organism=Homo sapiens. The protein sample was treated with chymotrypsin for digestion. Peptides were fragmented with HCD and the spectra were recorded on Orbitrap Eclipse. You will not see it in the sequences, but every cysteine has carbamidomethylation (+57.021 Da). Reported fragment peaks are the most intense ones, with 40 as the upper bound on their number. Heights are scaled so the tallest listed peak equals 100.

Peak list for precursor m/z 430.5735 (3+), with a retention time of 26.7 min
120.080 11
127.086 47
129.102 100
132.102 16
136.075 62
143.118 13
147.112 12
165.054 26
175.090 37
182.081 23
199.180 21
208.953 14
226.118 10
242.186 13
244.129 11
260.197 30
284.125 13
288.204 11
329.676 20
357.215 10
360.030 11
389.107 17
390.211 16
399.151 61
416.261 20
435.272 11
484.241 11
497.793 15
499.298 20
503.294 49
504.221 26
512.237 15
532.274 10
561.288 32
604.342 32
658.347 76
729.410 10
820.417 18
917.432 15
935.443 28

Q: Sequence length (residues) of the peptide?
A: It contains 11 residues.

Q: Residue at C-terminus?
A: Leucine or isoleucine, i.e. L/I.

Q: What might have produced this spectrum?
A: LLKDSETSQRL
Match confidence: secure, 99%

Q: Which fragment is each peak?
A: y1+ (132.102); a2+ (199.180); y2+ (288.204); int(LKD) (357.215); y3+ (416.261); y4+ (503.294); y9++ (532.274); y5+ (604.342); y7+ (820.417); y8-H2O+ (917.432); y8+ (935.443)

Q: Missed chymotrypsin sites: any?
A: 2 left uncut: after L1 and L2.

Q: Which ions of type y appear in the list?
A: y1, y2, y3, y4, y5, y7, y8 and y9.

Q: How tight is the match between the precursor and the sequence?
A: Expected m/z 430.5735; deviation 0.0 ppm.

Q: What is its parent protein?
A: Serine hydroxymethyltransferase, mitochondrial (SHMT2, P34897), residues 472 to 482.